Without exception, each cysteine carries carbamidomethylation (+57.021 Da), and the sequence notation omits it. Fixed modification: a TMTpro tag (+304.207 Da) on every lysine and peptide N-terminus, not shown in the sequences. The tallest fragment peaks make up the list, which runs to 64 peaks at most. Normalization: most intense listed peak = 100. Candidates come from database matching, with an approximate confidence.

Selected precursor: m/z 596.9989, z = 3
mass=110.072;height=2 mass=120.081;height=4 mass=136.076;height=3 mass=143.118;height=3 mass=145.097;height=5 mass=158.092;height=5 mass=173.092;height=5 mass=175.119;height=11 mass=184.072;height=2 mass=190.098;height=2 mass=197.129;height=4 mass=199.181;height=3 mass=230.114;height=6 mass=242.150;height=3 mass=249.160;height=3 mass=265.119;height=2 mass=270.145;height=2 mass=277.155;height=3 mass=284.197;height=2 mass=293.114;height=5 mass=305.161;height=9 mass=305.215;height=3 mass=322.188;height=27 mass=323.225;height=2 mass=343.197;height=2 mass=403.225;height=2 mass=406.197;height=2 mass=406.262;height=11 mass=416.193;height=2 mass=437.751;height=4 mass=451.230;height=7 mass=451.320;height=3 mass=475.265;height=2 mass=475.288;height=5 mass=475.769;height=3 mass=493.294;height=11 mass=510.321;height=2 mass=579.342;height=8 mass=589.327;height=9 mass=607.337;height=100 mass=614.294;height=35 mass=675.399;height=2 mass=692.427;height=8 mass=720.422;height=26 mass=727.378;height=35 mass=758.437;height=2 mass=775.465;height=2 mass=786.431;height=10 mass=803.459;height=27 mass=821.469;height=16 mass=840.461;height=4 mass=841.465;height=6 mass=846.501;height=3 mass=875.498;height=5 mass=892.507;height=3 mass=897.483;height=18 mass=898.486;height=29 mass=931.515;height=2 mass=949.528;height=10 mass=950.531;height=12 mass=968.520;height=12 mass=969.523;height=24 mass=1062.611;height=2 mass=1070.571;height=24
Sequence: TSNITAGLIYEFR [0.99]
Mods: only the fixed ones | Calculated monoisotopic mass: 1787.9742 Da | Share of listed intensity explained: 74% | Backbone bonds with an ion: 12 of 12 | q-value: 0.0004 | Protein: Titin (TTN, A0A9F5I8Y1) | Residues: 26023-26035 | Species: Python bivittatus | Stretches of unproven order: none
Labelled peaks:
mass=110.072;height=2[unassigned] mass=120.081;height=4[imm F] mass=136.076;height=3[imm Y] mass=143.118;height=3[unassigned] mass=145.097;height=5[int TA-CO] mass=158.092;height=5[y(1)-NH3] mass=173.092;height=5[int TA] mass=175.119;height=11[y(1)] mass=184.072;height=2[unassigned] mass=190.098;height=2[unassigned] mass=197.129;height=4[unassigned] mass=199.181;height=3[unassigned] mass=230.114;height=6[int TAG] mass=242.150;height=3[int AGL] mass=249.160;height=3[int IY-CO] mass=265.119;height=2[int YE-CO] mass=270.145;height=2[unassigned] mass=277.155;height=3[int IY] mass=284.197;height=2[int GLI] mass=293.114;height=5[int YE] mass=305.161;height=9[y(2)-NH3] mass=305.215;height=3[cleaved tag] mass=322.188;height=27[y(2)] mass=323.225;height=2[unassigned] mass=343.197;height=2[int ITAG] mass=403.225;height=2[unassigned] mass=406.197;height=2[int IYE] mass=406.262;height=11[b(1)] mass=416.193;height=2[unassigned] mass=437.751;height=4[unassigned] mass=451.230;height=7[y(3)] mass=451.320;height=3[unassigned] mass=475.265;height=2[unassigned] mass=475.288;height=5[b(2)-H2O] mass=475.769;height=3[unassigned] mass=493.294;height=11[b(2)] mass=510.321;height=2[unassigned] mass=579.342;height=8[a(3)] mass=589.327;height=9[b(3)-H2O] mass=607.337;height=100[b(3)] mass=614.294;height=35[y(4)] mass=675.399;height=2[unassigned] mass=692.427;height=8[a(4)] mass=720.422;height=26[b(4)] mass=727.378;height=35[y(5)] mass=758.437;height=2[unassigned] mass=775.465;height=2[unassigned] mass=786.431;height=10[unassigned] mass=803.459;height=27[b(5)-H2O] mass=821.469;height=16[b(5)] mass=840.461;height=4[y(6)] mass=841.465;height=6[unassigned] mass=846.501;height=3[unassigned] mass=875.498;height=5[unassigned] mass=892.507;height=3[b(6)] mass=897.483;height=18[y(7)] mass=898.486;height=29[unassigned] mass=931.515;height=2[b(7)-H2O] mass=949.528;height=10[b(7)] mass=950.531;height=12[unassigned] mass=968.520;height=12[y(8)] mass=969.523;height=24[unassigned] mass=1062.611;height=2[b(8)] mass=1070.571;height=24[unassigned]

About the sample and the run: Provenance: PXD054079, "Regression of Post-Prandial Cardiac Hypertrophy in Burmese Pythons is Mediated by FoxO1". The analysed material came from Python bivittatus. Experimental condition: material: heart ventricle tissue; mixed: pooled feeding timepoints (TMT multiplex). Proteolysis was carried out with trypsin. Acquisition instrument: Q Exactive HF-X. These are deconvoluted peaks, so an ion of higher charge, the precursor included, can appear at its 1+ m/z.